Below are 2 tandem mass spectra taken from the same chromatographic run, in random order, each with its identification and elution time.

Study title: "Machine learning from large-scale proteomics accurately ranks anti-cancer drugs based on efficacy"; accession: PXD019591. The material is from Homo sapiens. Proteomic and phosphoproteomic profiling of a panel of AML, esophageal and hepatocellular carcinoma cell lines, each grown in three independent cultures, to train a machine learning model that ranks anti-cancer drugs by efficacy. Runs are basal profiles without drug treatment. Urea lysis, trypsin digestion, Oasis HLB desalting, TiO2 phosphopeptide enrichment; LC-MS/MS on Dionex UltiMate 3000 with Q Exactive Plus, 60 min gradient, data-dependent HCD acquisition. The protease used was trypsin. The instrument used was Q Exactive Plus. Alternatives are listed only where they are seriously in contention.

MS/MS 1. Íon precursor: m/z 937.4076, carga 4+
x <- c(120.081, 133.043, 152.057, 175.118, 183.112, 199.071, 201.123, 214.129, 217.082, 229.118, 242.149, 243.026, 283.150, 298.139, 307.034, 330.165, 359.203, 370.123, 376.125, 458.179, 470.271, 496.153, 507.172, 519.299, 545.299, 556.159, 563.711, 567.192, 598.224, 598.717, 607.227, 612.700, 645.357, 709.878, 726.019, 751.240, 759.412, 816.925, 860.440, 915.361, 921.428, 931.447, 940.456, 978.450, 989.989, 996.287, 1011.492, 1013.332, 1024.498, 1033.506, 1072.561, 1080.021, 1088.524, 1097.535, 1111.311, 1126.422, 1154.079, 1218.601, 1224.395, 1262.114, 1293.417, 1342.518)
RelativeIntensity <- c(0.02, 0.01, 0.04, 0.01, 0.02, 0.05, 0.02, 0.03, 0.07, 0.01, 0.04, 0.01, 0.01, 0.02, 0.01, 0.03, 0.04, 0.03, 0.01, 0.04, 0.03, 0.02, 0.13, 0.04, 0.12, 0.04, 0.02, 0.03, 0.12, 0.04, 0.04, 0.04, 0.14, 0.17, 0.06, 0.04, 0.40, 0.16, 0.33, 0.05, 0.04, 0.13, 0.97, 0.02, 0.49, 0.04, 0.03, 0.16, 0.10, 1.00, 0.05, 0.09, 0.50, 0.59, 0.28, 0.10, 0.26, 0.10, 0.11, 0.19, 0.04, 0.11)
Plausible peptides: {"RGS(+79.97)DAS(+79.97)DFDISEIQSVC(+57.02)SDVETVPQTHRPTPR": "99%"}
Explained peaks: y1 (175.118) | y4 (470.271) | y9++ (545.299) | y11++ (645.357) | y12++ (709.878) | y13++ (759.412) | y14++ (816.925) | y15++ (860.440) | y16++ (940.456) | y17++ (989.989) | y18++ (1033.506) | y19++ (1097.535) | y20++ (1154.079) | y21++ (1218.601) | y22++ (1262.114) | b2 (214.129) | b4 (496.153) | b5 (567.192) | b8 (996.287) | b9 (1111.311) | b9++ (556.159) | b10 (1224.395) | b10++ (612.700) | y9-NH3 (1072.561) | y16-H2O++ (931.447) | y18-H2O++ (1024.498) | y19-H2O++ (1088.524) | b3-H3PO4 (283.150) | b7-H3PO4 (751.240) | b7-H3PO4++ (376.125) | b9-H3PO4 (1013.332) | b9-H3PO4++ (507.172) | b10-H3PO4 (1126.422) | b10-H3PO4++ (563.711) | b11-H2O (1293.417) | b11-H3PO4++ (607.227) | int(IS-H2O) (183.112) | int(SE-H2O) (199.071) | int(IS) (201.123) | int(SE) (217.082) | int(DI) (229.118) | int(IQ) (242.149) | int(ISE) (330.165) | Imm-F (120.081) | Imm-C(cam) (133.043)
Eluted at 54.9 min

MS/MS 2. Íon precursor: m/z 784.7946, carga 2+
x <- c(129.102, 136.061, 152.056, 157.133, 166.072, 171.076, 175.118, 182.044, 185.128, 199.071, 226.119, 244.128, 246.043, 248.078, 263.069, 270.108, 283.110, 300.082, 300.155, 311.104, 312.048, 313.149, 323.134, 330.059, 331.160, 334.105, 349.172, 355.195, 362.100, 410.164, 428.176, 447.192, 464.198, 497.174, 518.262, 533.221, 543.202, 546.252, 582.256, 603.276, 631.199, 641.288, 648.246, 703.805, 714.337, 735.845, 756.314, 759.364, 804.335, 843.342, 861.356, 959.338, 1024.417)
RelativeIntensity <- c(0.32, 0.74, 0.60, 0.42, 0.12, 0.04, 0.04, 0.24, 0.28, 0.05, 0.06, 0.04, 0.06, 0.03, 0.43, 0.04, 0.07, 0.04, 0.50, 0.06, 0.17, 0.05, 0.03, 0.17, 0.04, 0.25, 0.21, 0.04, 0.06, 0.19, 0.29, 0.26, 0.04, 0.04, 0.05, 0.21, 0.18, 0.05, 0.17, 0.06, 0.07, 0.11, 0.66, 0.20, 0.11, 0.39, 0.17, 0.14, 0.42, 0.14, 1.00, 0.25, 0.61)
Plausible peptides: {"LADM(+15.99)YGGVDS(+79.97)DKDS": "99%"}
Explained peaks: y3 (349.172) | y4 (464.198) | y5 (631.199) | y9 (959.338) | b2 (185.128) | b3 (300.155) | b4 (447.192) | y3-H2O (331.160) | y5-H3PO4 (533.221) | y6-H3PO4 (648.246) | y8-H3PO4 (804.335) | y9-H3PO4 (861.356) | y10-H3PO4 (1024.417) | b5-CH4SO (546.252) | b6-CH4SO (603.276) | b8-CH4SO (759.364) | a2 (157.133) | int(DK) (244.128) | int(DM(+15.99)) (263.069) | int(M(+15.99)Y-CO) (283.110) | int(M(+15.99)Y) (311.104) | int(ADM(+15.99)) (334.105) | int(ADM(+15.99)Y) (497.174)
Eluted at 36.6 min